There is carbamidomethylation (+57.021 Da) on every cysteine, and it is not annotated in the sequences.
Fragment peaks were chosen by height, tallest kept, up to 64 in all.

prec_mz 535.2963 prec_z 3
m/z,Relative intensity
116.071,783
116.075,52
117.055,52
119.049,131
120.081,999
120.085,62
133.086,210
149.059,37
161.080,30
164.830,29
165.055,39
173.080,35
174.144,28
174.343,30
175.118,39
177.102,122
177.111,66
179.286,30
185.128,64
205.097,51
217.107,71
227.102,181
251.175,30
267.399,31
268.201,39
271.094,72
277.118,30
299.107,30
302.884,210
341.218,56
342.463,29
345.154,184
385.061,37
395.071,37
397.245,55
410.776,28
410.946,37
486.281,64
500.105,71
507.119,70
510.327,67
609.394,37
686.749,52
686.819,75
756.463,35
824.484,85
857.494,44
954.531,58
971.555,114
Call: [Delta:H(2)C(2)]-LKEIVTNFLAGFEP (very likely)
Mods: an acetaldehyde adduct on the N-terminus | Error: +0.8 ppm | Matched intensity: 58% | Backbone bonds with an ion: 7 of 13 | Taxon: Mus musculus
Annotation:
y1	116.071
Imm-F	120.081
internal GF-CO	177.102
internal LA	185.128
internal GF	205.097
y2-H2O	227.102
b2-NH3	251.175
b2	268.201
internal FE	277.118
b3	397.245
b8(2+)	486.281
b4	510.327
b5	609.394
b7	824.484
b8-NH3	954.531
b8	971.555

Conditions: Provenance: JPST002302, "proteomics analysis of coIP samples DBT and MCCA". Taxon: Mus musculus. The sample: treatment: anti-MCCA antibody pull-down. Digestion protease: trypsin. Mass spectrometer Q Exactive, fragmentation HCD.